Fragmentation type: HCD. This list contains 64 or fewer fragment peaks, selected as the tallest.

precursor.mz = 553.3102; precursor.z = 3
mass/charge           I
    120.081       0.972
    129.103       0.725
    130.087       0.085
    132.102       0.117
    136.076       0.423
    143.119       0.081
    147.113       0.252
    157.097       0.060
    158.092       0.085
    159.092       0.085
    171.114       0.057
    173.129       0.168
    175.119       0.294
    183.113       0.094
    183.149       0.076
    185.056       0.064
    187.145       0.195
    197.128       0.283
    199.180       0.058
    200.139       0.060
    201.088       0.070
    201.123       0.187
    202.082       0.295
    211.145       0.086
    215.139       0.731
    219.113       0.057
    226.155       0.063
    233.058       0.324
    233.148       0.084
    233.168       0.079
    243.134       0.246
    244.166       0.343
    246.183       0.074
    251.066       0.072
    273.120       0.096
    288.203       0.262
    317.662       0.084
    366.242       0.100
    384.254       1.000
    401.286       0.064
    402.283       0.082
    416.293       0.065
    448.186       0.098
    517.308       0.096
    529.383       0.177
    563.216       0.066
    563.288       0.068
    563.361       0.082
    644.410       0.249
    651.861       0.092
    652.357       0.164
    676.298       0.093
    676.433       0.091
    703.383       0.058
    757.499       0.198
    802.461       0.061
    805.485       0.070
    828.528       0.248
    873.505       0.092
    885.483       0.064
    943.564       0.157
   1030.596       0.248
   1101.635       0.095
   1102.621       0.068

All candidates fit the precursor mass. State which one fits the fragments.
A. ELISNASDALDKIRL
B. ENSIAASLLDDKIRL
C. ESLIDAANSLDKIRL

A, namely ELISNASDALDKIRL. Counting the matched b and y ions gives 12 for A, 5 for B and 6 for C.

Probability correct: 0.99
Fragment ions: 132.102 (y1) | 288.203 (y2) | 401.286 (y3) | 529.383 (y4) | 644.410 (y5) | 757.499 (y6) | 828.528 (y7) | 943.564 (y8) | 1030.596 (y9) | 1101.635 (y10) | 651.861 (y12^2) | 243.134 (b2) | 384.254 (y3-17) | 215.139 (a2) | 273.120 (internal SNA)